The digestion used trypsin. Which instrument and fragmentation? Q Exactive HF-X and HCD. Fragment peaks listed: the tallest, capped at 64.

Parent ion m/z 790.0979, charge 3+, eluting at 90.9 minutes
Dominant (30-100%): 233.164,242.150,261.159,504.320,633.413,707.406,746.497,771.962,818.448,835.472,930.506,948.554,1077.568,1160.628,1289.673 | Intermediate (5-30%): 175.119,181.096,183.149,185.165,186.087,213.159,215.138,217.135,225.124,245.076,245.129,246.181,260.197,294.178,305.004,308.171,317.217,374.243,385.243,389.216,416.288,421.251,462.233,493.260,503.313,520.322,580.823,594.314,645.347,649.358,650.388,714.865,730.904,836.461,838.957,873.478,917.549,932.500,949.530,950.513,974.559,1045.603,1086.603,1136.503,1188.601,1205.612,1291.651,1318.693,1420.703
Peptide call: no reliable match